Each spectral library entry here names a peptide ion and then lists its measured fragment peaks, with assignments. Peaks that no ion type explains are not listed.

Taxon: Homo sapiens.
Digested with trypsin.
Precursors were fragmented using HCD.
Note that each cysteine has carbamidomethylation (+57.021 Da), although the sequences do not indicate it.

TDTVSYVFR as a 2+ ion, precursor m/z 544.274
136.076|150 (Imm-Y)
158.092|85 (y1-NH3+)
173.129|240 (internal TV-CO)
175.119|378 (y1+)
183.113|39 (internal TV-H2O)
187.108|28 (internal VS)
189.087|336 (a2+)
199.072|48 (b2-H2O+)
201.123|113 (internal TV)
217.082|614 (b2+)
223.108|67 (internal SY-CO)
247.144|30 (internal VF)
251.103|133 (internal SY)
270.145|99 (internal TVS-H2O)
288.156|39 (internal TVS)
300.119|286 (b3-H2O+)
305.161|196 (y2-NH3+)
318.130|153 (b3+)
322.188|92 (y2+)
332.160|39 (internal VSY-H2O)
350.171|90 (internal VSY)
404.230|66 (y3-NH3+)
421.256|111 (y3+)
584.319|183 (y4+)
653.341|26 (y5-H2O+)
671.351|999 (y5+)
770.420|329 (y6+)
853.457|34 (y7-H2O+)
871.468|364 (y7+)
968.486|26 (y8-H2O+)
986.495|116 (y8+)
Certainty: secure

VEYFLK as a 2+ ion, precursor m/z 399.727
120.082|431 (Imm-F)
129.104|145 (y1-H2O+)
130.088|86 (y1-NH3+)
136.077|207 (Imm-Y)
147.114|353 (y1+)
201.125|859 (a2+)
229.120|442 (b2+)
260.198|654 (y2+)
283.146|223 (internal YF-CO)
293.114|538 (internal EY)
311.142|412 (internal YF)
407.269|381 (y3+)
440.187|218 (internal EYF)
570.336|948 (y4+)
681.370|161 (y5-H2O+)
699.380|999 (y5+)
Certainty: secure

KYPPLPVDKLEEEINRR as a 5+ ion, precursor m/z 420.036
169.134|107 (internal PV-CO)
175.119|15 (y1+)
195.113|23 (b3++)
197.129|35 (internal PV)
243.640|35 (b4++)
261.124|16 (internal YP)
274.154|14 (b2-H2O+)
279.677|22 (y4++)
292.166|23 (b2+)
308.198|14 (internal PPL)
312.157|21 (internal PVD)
344.198|23 (y5++)
358.176|12 (internal YPP)
372.192|36 (b3-NH3+)
389.219|147 (b3+)
408.720|32 (y6++)
434.565|28 (y10+++)
458.276|13 (a4+)
467.588|70 (y11+++)
469.245|79 (b4-NH3+)
473.241|36 (y7++)
486.272|238 (b4+)
499.939|999 (y12+++)
529.784|70 (y8++)
582.331|12 (b5-NH3+)
593.831|100 (y9++)
599.355|50 (b5+)
642.834|18 (y10-NH3++)
651.344|356 (y10++)
700.879|156 (y11++)
Certainty: secure

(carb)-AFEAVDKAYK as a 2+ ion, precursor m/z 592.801
84.045|28 (Imm-E-H2O)
84.081|137 (Imm-K-NH3)
87.056|52 (a1+)
102.055|73 (Imm-E)
115.050|96 (b1+)
120.081|999 (Imm-F)
129.102|238 (y1-H2O+)
130.086|93 (y1-NH3+)
136.076|78 (Imm-Y)
147.113|127 (y1+)
201.086|29 (internal EA)
244.129|85 (internal DK)
249.123|102 (internal FE-CO)
262.118|168 (b2+)
277.118|138 (internal FE)
310.175|75 (y2+)
315.166|26 (internal DKA)
348.155|97 (internal FEA)
381.213|85 (y3+)
391.159|96 (b3+)
397.722|32 (y7++)
414.235|58 (internal AVDK)
415.181|22 (internal EAVD)
453.239|38 (y8-H2O++)
462.195|42 (b4+)
478.229|23 (internal DKAY)
509.307|103 (y4+)
535.776|25 (y9++)
561.267|38 (b5+)
624.336|111 (y5+)
723.403|115 (y6+)
794.439|184 (y7+)
905.472|32 (y8-H2O+)
923.480|100 (y8+)
Certainty: secure